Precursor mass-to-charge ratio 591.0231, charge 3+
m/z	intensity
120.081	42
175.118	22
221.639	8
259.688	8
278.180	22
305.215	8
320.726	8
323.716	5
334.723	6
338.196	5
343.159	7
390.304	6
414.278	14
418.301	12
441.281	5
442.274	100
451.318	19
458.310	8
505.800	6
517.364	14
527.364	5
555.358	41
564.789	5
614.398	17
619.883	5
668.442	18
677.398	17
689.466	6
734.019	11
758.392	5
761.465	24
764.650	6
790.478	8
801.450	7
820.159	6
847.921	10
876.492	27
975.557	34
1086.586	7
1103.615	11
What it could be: {"[TMTpro]-HLIQVDFGVLAVR": 0.99}
Modifications: a TMTpro tag on the N-terminus
Error: -0.1 ppm
Explained intensity: 73%
Bonds covered: 9 of 12
Protein match: E3 ubiquitin-protein ligase RNF213 (RNF213, Q63HN8)
Protein positions: 1169-1181
Observed mass: 1770.047 Da
Interpreted peaks: y1 175.118, y4 458.310, y6 614.398, y7 761.465, y8 876.492, y9 975.557, y10 1103.615, b1 442.274, b1^2 221.639, b2 555.358, b2^2 278.180, b3 668.442, b3^2 334.723, b6^2 505.800, y4-NH3 441.281, y10-NH3 1086.586, a1 414.278, a2 527.364, internal QVD 343.159, imm(F) 120.081, cleaved tag 305.215

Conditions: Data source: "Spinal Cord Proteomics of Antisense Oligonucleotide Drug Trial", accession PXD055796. Derived from Homo sapiens. Conditions of this sample: run type: fraction series; material: spinal cord tissue; extract: high-pH reversed-phase peptide fraction; fraction: 25. The peptides result from digestion with trypsin. The peptide ions were fragmented by HCD; the mass spectrometer was Orbitrap Astral.